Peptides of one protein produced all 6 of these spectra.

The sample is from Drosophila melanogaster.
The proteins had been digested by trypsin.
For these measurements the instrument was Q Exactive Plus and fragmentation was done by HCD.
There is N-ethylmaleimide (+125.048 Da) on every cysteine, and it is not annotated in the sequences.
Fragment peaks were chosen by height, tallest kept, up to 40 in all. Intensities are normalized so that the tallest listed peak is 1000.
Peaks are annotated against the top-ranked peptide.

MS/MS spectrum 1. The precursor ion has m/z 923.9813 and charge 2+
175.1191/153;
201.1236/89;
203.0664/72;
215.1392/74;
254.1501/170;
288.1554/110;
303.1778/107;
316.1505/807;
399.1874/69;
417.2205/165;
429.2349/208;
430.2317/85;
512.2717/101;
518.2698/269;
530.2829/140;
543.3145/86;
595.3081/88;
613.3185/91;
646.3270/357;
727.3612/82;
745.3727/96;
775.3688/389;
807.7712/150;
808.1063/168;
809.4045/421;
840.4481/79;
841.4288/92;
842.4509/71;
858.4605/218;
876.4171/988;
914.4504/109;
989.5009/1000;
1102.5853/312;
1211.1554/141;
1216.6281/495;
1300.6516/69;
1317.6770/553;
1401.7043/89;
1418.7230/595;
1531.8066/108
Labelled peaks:
- y1, 175.12
- b2, 203.07
- int. LT, 215.14
- a3, 288.16
- y2, 303.18
- b3, 316.15
- y3, 417.22
- b4, 429.23
- int. LTTN, 430.23
- b5-H2O, 512.27
- y4, 518.27
- b5, 530.28
- b6-H2O, 613.32
- y5, 646.33
- b7-H2O, 727.36
- b7, 745.37
- y6, 775.37
- b8-H2O, 840.45
- b8-NH3, 841.43
- b8, 858.46
- y7, 876.42
- y8, 989.50
- y9, 1102.59
- y10, 1216.63
- y11-NH3, 1300.65
- y11, 1317.68
- y12-NH3, 1401.70
- y12, 1418.72
- y13, 1531.81
Best match: SDILTTNLLTEQTNQR
Confidence: confident

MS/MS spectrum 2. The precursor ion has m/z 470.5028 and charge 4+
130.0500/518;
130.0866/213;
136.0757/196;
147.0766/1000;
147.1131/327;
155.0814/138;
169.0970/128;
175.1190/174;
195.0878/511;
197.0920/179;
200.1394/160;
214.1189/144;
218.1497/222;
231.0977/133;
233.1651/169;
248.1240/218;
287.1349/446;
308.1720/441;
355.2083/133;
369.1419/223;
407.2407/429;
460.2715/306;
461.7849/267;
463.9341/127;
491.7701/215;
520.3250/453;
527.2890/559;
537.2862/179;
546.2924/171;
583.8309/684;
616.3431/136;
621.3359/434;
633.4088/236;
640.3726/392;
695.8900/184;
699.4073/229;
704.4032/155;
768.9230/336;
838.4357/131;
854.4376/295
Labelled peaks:
- y1-NH3, 130.09
- y1, 147.11
- b2-NH3, 197.09
- y2-H2O, 200.14
- b2, 214.12
- y2, 218.15
- y3, 355.21
- y8 2+, 491.77
- y9 2+, 527.29
- y10 2+, 583.83
- y11 2+, 640.37
- y12-NH3 2+, 695.89
- y12 2+, 704.40
- y13 2+, 768.92
- y7, 854.44
Best match: VNEEQLLAKEEQLHAK
Confidence: confident

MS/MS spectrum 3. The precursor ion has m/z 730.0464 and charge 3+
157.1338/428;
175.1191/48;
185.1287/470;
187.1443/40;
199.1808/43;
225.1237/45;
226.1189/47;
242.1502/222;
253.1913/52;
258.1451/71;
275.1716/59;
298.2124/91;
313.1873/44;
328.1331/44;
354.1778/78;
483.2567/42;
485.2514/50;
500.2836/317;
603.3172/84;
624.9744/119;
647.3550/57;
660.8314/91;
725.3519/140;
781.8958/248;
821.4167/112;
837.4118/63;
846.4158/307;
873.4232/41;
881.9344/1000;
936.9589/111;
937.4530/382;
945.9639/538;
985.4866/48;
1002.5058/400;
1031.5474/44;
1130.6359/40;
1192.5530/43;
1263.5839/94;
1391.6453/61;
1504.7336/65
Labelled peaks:
- a2, 157.13
- b2, 185.13
- int. PQ, 226.12
- int. LQ, 242.15
- y2-NH3, 258.15
- y2, 275.17
- b3, 298.21
- int. LQA, 313.19
- int. PQQ, 354.18
- y4-NH3, 483.26
- y4, 500.28
- y10 2+, 603.32
- y5, 647.36
- y11 2+, 660.83
- y12 2+, 725.35
- y13 2+, 781.90
- y7, 821.42
- y14-H2O 2+, 837.41
- y14 2+, 846.42
- y15-NH3 2+, 873.42
- y15 2+, 881.93
- y16-H2O 2+, 936.96
- y16-NH3 2+, 937.45
- y16 2+, 945.96
- y17 2+, 1002.51
Best match: ALLQAEIEDRLDSSFPQQK
Confidence: confident

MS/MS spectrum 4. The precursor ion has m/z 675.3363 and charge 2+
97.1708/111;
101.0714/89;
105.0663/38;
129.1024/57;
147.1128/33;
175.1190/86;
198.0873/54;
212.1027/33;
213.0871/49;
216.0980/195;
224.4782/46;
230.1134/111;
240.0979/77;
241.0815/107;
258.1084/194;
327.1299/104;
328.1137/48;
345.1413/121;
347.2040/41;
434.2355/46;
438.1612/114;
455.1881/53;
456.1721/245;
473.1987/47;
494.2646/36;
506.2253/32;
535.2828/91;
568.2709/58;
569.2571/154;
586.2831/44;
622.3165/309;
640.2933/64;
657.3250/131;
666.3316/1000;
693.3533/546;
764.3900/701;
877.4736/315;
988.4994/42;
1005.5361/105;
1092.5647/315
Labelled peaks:
- a1, 101.07
- y1, 175.12
- int. SQ-H2O, 198.09
- int. SQ, 216.10
- a2, 230.11
- b2-H2O, 240.10
- b2-NH3, 241.08
- b2, 258.11
- b3-H2O, 327.13
- b3-NH3, 328.11
- b3, 345.14
- y3, 347.20
- y4, 434.24
- b4-H2O, 455.19
- b4-NH3, 456.17
- b4, 473.20
- y10-H2O 2+, 494.26
- y5, 535.28
- b5-H2O, 568.27
- b5-NH3, 569.26
- b5, 586.28
- y6, 622.32
- b6-NH3, 640.29
- b6, 657.33
- prec-H2O 2+, 666.33
- y7, 693.35
- y8, 764.39
- y9, 877.47
- y10-NH3, 988.50
- y10, 1005.54
- y11, 1092.56
Best match: QESQLAASTSATR
Confidence: confident

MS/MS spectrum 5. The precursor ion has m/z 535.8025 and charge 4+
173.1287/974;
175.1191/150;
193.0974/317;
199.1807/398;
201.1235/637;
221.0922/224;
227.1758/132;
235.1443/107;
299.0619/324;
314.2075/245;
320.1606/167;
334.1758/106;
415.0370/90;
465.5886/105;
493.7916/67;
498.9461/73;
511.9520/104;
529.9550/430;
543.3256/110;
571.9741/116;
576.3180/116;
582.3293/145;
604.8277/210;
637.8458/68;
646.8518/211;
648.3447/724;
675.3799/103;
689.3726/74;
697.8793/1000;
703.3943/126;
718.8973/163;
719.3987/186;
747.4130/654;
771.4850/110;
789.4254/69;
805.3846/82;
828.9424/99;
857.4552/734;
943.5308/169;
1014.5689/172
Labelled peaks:
- a2, 173.13
- y1, 175.12
- int. GY-CO, 193.10
- int. LL-CO, 199.18
- b2, 201.12
- int. GY, 221.09
- int. LL, 227.18
- b3, 314.21
- int. GYV, 320.16
- int. IGY, 334.18
- y13 3+, 465.59
- y16 3+, 571.97
- y10 2+, 576.32
- y11 2+, 604.83
- y12 2+, 648.34
- y13-NH3 2+, 689.37
- y13 2+, 697.88
- y14 2+, 747.41
- y6, 771.49
- y15 2+, 828.94
- y16 2+, 857.46
- y8, 943.53
- y9, 1014.57
Best match: SLLIGYVVSGHAGDKQQVLR
Confidence: confident

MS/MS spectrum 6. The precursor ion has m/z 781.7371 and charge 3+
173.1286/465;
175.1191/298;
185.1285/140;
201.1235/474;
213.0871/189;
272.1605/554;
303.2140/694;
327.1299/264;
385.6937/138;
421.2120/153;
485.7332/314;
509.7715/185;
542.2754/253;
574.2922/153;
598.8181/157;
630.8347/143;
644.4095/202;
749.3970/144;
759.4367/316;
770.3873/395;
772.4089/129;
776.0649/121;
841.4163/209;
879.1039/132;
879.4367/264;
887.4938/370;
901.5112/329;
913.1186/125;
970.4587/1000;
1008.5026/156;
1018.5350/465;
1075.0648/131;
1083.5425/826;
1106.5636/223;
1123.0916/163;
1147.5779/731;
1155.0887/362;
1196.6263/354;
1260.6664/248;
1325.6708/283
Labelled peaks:
- y1, 175.12
- y2, 303.21
- b6 2+, 385.69
- b7 2+, 421.21
- b8 2+, 485.73
- y8 2+, 509.77
- b9 2+, 542.28
- y9 2+, 574.29
- b10 2+, 598.82
- y10 2+, 630.83
- y5, 644.41
- y6, 759.44
- prec-NH3 3+, 776.06
- b7, 841.42
- y7, 887.49
- b8, 970.46
- y8, 1018.54
- b9, 1083.54
- y9, 1147.58
- b10, 1196.63
- y10, 1260.67
- b11, 1325.67
Best match: RVEQQEAELIEMQDLLDKR
Confidence: confident

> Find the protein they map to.
Golgi microtubule-associated protein, isoform D (Gmap, A0A4D6K5M0).

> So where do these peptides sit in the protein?
QESQLAASTSATR (93-105), RVEQQEAELIEMQDLLDKR (250-268), ALLQAEIEDRLDSSFPQQK (503-521), VNEEQLLAKEEQLHAK (883-898), SDILTTNLLTEQTNQR (984-999), SLLIGYVVSGHAGDKQQVLR (1224-1243).

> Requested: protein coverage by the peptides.
Covered residues: 103/1401 (7%).